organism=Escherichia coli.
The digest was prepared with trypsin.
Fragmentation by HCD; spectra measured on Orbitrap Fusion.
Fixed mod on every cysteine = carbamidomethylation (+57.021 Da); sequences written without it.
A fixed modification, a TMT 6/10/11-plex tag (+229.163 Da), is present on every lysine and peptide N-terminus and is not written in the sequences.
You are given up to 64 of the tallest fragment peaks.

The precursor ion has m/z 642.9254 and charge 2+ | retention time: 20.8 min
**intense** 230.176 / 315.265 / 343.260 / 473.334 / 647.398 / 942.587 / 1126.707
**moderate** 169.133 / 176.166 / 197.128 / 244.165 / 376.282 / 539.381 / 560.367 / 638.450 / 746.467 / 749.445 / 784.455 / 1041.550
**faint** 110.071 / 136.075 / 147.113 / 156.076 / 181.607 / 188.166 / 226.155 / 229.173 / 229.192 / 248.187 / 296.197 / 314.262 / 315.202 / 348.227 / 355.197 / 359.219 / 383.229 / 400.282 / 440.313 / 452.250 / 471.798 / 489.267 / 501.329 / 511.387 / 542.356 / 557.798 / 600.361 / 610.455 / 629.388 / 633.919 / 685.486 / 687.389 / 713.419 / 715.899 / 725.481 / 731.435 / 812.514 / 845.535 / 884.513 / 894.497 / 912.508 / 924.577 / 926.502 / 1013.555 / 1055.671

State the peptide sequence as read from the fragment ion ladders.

Precursor record: m/z 642.9254 | charge 2+ | neutral mass 1283.836 Da.

y series | from C-terminus | start H2O + H+ (19.018):
y1 376.282: +357.264 = K(+229.16)
y2 473.334: +97.052 = P
y3 560.367: +87.033 = S
y4 647.398: +87.031 = S
y5 746.467: +99.069 = V
y6 845.535: +99.068 = V
y7 942.587: +97.052 = P
End of the y ladder to MH+: 342.26 = L/I with the terminal +229.16

Series: b; read from: N-terminus; start: a proton (1.007):
b1 343.260: +342.253 = L/I with the terminal +229.16
b2 440.313: +97.053 = P
b3 539.381: +99.068 = V
b4 638.450: +99.069 = V
b5 725.481: +87.031 = S
b6 812.514: +87.033 = S
(MH+ - H2O) less the final b ion: 454.32 = possibly K(+229.16) + P

Assigned peptide IPVVSSPK, theoretical mass 1283.822 Da. The mass differences alone cannot distinguish L from I.

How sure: 99%
Ions assigned:
y1	376.282
y2	473.334
y3	560.367
y4	647.398
y5	746.467
y6	845.535
y7	942.587
y7++	471.798
b1	343.260
b2	440.313
b3	539.381
b4	638.450
b5	725.481
b6	812.514
y3-H2O	542.356
y4-H2O	629.388
y4-H2O++	315.202
y7-H2O	924.577
a1	315.265
a3	511.387
a4	610.455
parent-H2O++	633.919
int. PV-CO	169.133
int. PV	197.128